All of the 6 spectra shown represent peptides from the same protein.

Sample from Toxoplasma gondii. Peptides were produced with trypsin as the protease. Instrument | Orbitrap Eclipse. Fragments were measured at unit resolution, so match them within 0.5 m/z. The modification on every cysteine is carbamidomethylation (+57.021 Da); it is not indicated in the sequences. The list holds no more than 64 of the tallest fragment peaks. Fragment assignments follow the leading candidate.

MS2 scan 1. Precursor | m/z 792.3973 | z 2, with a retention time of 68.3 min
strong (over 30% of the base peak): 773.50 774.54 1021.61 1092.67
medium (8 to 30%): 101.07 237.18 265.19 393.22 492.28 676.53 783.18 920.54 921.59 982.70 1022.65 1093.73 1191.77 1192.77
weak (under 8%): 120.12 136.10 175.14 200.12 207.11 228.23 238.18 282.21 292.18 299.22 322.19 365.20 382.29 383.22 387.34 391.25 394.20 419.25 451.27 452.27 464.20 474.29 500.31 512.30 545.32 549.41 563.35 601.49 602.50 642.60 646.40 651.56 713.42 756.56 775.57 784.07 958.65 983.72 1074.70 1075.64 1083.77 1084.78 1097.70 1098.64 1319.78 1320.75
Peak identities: {"175.14": "y1+ +R", "322.19": "y2+ +F", "451.27": "y3+ +E", "676.53": "y5+ +PQ", "773.50": "y6+ +P", "387.34": "y6++", "920.54": "y7+ +F", "1021.61": "y8+ +T", "1092.67": "y9+ +A", "1191.77": "y10+ +V", "1319.78": "y11+ +Q", "265.19": "b2+ +TY", "393.22": "b3+ +Q", "492.28": "b4+ +V", "563.35": "b5+ +A", "1074.70": "y9-H2O+", "474.29": "b4-H2O+", "545.32": "b5-H2O+", "646.40": "b6-H2O+", "237.18": "a2+", "365.20": "a3+", "783.18": "precursor-H2O++", "120.12": "imm(F)", "136.10": "imm(Y)", "394.20": "b3+ isotope", "774.54": "y6+ isotope", "921.59": "y7+ isotope", "1022.65": "y8+ isotope", "1093.73": "y9+ isotope", "1192.77": "y10+ isotope", "1320.75": "y11+ isotope"}
Rank 1: TYQVATFPPQEFR, probability 99%

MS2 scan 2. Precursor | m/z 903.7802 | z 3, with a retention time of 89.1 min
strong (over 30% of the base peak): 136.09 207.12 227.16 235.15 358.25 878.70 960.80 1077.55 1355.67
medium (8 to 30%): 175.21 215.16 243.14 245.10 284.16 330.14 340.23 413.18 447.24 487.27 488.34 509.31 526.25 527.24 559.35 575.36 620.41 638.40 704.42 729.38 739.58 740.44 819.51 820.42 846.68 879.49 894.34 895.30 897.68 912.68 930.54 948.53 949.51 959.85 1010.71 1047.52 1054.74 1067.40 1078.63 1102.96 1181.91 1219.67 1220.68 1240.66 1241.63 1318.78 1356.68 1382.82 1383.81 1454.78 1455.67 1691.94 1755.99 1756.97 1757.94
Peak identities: {"175.21": "y1+ +R", "1047.52": "y8+", "1219.67": "y10+ +TA", "1382.82": "y11+ +Y", "1755.99": "y14+ +PYL", "878.70": "y14++", "1010.71": "y16++ +TY", "1067.40": "y17++ +L", "1102.96": "y18++ +A", "1181.91": "y20++ +GT", "235.15": "b2+ +AY", "739.58": "y12-H2O++", "559.35": "b6-H2O+", "207.12": "a2+", "136.09": "imm(Y)", "1220.68": "y10+ isotope", "1383.81": "y11+ isotope", "1756.97": "y14+ isotope"}
Rank 1: AYIGTALTYPYLYTASM(ox)YEAFKR, probability 99%

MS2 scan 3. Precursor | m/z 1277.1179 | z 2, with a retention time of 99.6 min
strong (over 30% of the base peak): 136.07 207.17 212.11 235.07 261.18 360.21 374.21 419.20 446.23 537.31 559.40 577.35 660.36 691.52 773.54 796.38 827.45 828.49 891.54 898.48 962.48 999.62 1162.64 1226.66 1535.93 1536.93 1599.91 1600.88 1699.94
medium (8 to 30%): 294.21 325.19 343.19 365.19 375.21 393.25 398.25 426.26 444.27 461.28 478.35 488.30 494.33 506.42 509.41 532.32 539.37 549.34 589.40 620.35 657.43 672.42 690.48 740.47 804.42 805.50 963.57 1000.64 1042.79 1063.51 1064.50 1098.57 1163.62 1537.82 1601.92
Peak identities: {"294.21": "y2+ +FK", "365.19": "y3+ +A", "494.33": "y4+ +E", "657.43": "y5+ +Y", "804.42": "y6+ +M(ox)", "891.54": "y7+ +S", "962.48": "y8+ +A", "1063.51": "y9+ +T", "1226.66": "y10+ +Y", "1599.91": "y13+ +PYL", "235.07": "b2+ +AY", "506.42": "b5+ +IGT", "577.35": "b6+ +A", "690.48": "b7+ +L", "488.30": "b5-H2O+", "559.40": "b6-H2O+", "672.42": "b7-H2O+", "773.54": "b8-H2O+", "207.17": "a2+", "478.35": "a5+", "549.34": "a6+", "136.07": "imm(Y)", "963.57": "y8+ isotope", "1600.88": "y13+ isotope"}
Rank 1: AYIGTALTYPYLYTASM(ox)YEAFK, probability 99%

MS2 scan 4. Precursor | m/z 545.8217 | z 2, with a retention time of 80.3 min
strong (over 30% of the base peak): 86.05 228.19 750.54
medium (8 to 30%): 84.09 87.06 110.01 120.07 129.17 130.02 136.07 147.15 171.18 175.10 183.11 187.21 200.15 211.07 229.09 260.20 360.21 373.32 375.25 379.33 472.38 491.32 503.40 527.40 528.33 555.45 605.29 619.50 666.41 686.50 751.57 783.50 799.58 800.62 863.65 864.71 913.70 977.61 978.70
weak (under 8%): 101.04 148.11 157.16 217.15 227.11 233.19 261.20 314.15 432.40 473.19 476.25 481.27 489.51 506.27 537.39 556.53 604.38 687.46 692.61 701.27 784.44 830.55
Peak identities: {"147.15": "y1+ +K", "260.20": "y2+ +I", "373.32": "y3+ +I", "619.50": "y5+ +M(ox)V", "750.54": "y6+ +M", "863.65": "y7+ +L", "432.40": "y7++", "977.61": "y8+ +N", "489.51": "y8++", "228.19": "b2+ +LN", "129.17": "y1-H2O+", "200.15": "a2+", "472.38": "y4+ or b4+", "751.57": "y6+ isotope", "978.70": "y8+ isotope"}
Rank 1: LNLMM(ox)VIIK, probability 90% / LNLM(ox)MVIIK, probability 10%

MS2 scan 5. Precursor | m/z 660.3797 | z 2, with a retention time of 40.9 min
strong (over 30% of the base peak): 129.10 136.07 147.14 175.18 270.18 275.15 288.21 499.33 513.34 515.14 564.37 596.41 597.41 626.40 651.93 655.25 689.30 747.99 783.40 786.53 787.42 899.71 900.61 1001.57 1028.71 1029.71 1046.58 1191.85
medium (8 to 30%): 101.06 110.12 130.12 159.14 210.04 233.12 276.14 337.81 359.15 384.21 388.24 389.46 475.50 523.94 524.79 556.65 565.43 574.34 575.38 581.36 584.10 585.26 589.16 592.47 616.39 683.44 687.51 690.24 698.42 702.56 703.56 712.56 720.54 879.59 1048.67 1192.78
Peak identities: {"175.18": "y1+ +R", "513.34": "y4+ +PLK", "626.40": "y5+ +L", "786.53": "y6+ +C", "899.71": "y7+ +L", "1028.71": "y8+ +E", "515.14": "y8++", "1191.85": "y9+ +Y", "596.41": "y9++", "275.15": "b2-NH3+", "101.06": "a1+", "136.07": "imm(Y)", "787.42": "y6+ isotope", "900.61": "y7+ isotope", "1192.78": "y9+ isotope"}
Rank 1: KYELCLPLKR, probability 99%

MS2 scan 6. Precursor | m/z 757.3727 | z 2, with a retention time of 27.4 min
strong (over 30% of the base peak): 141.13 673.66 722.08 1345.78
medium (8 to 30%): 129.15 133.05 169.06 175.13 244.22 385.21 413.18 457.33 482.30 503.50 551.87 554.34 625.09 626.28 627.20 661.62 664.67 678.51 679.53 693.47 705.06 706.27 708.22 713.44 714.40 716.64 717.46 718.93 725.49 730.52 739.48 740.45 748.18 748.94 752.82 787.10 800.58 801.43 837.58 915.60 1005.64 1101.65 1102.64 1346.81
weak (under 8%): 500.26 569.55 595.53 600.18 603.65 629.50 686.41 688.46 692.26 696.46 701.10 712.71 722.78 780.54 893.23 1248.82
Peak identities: {"244.22": "y2+ +PK", "457.33": "y4+ +GR", "686.41": "y6+ +ND", "800.58": "y7+ +N", "915.60": "y8+ +D", "1101.65": "y10+ +SV", "1248.82": "y11+ +F", "625.09": "y11++", "1345.78": "y12+ +P", "673.66": "y12++", "722.08": "y13++ +P", "169.06": "b2+ +AP", "413.18": "b4+ +PF", "500.26": "b5+ +S", "129.15": "y1-H2O+", "554.34": "y5-H2O+", "482.30": "b5-H2O+", "696.46": "b7-H2O+", "141.13": "a2+", "385.21": "a4+", "1346.81": "y12+ isotope"}
Rank 1: APPFSVDNNDGRPK, probability 99%

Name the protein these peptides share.
Uncharacterized protein (TGME49_266630, A0A125YLZ6).

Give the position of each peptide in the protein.
APPFSVDNNDGRPK (16-29), TYQVATFPPQEFR (186-198), LNLMMVIIK (303-311), KYELCLPLKR (312-321), AYIGTALTYPYLYTASMYEAFK (329-350), AYIGTALTYPYLYTASMYEAFKR (329-351).

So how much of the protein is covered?
12%, that is 69 of 582 residues.